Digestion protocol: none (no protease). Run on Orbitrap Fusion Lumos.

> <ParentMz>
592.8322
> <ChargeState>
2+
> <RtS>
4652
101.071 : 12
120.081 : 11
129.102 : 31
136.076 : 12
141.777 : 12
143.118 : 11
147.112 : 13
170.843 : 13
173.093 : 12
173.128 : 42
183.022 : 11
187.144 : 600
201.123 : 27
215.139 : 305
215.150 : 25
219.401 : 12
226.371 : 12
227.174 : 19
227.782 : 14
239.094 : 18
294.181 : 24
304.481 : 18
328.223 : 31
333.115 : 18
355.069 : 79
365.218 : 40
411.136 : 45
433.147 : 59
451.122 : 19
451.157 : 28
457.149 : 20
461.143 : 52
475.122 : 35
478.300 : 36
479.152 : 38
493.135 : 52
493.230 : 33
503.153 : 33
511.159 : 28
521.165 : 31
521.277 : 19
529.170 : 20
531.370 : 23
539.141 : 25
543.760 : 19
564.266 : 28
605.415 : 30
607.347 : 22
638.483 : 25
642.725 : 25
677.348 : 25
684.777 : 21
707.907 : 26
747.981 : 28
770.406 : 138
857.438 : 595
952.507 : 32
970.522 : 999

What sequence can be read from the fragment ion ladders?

Since the precursor at m/z 592.8322 has charge 2+, its neutral mass is 1183.650 Da.

y series (read from the C-terminus; start 19.018, water plus a proton):
y1 147.112: +128.094 = K
y2 294.181: +147.069 = F
y3 365.218: +71.037 = A
y4 478.300: +113.082 = L/I
y5 607.347: +129.047 = E
y6 770.406: +163.059 = Y
y7 857.438: +87.032 = S
y8 970.522: +113.084 = L/I
Spacing between the final y ion and MH+: 214.14 = a gap that could be L/I + T

b series (read from the N-terminus; start 1.007, a proton):
b2 215.139: +214.132 = a gap that could be L/I + T
b3 328.223: +113.084 = L/I

These singly charged ions give only part of the sequence: (214.132 Da)LSYELAFK. Leu and Ile weigh the same, so both are written L.

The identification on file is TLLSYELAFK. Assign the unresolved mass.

214.132 Da is TL, whose residues add up to 214.132.
Its calculated mass is 1183.649 Da, and the precursor gives 1183.650.

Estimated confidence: 99%
Fragment assignments: 970.522 = y8 | 187.144 = a2 | 857.438 = y7 | 215.139 = b2 | 770.406 = y6 | 173.128 = int(LS-CO) | 365.218 = y3 | 478.300 = y4 | 493.230 = int(LSYE) | 952.507 = y8-H2O | 328.223 = b3 | 129.102 = y1-H2O | 201.123 = int(LS) | 294.181 = y2 | 607.347 = y5 | 227.174 = int(LL) | 147.112 = y1 | 136.076 = immonium Y | 120.081 = immonium F